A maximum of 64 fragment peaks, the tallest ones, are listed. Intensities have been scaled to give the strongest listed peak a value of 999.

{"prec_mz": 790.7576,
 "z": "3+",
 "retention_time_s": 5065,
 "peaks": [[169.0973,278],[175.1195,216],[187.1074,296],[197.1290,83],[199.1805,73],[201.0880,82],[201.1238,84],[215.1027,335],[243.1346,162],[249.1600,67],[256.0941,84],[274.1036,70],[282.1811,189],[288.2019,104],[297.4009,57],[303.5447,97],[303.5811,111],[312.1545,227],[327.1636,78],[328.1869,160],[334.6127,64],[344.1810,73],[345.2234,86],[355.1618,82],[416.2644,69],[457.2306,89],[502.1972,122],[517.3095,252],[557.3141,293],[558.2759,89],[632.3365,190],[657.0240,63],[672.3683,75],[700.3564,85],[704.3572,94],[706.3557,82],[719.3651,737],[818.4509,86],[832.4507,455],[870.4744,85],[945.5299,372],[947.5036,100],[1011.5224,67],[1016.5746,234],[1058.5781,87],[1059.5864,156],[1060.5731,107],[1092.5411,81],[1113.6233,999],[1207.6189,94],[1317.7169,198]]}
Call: DVLETPVDLAGFPALLSDTAGLR (firm)
Mods: none; Formula: C106H172N26O35; Calculated mass: 2369.2478 Da; Share of listed intensity explained: 75%; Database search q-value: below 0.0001; Protein: 5-taurinomethyluridine-[tRNA] synthase subunit GTPB3, mitochondrial (GTPBP3, E1BH64); Position in protein: 369-391; Species: Bos taurus; Precursor neutral mass: 2369.251 Da
Matched peaks: internal PA 169.0973; y1 175.1195; a2 187.1074; internal PV 197.1290; internal LS 201.1238; b2 215.1027; internal LE 243.1346; internal PAL 282.1811; y2 288.2019; internal PVD 312.1545; b3 328.1869; internal LET 344.1810; y3 345.2234; y4 416.2644; b4 457.2306; y5 517.3095; y11++ 557.3141; b5 558.2759; y6 632.3365; y7 719.3651; y8 832.4507; y9 945.5299; y10 1016.5746; b11-H2O 1092.5411; y11 1113.6233; y13 1317.7169

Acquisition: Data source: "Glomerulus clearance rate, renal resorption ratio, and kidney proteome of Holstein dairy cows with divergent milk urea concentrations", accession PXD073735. Species sampled: Bos taurus. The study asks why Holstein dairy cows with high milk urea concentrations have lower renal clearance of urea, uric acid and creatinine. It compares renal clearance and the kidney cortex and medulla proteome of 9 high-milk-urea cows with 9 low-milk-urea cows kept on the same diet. Sample details: strain: German Holstein; material: kidney cortex and medulla; medium: total mixed ration, 15% crude protein. The peptides come from proteins digested with trypsin. Measurements were performed with Q Exactive HF as the instrument.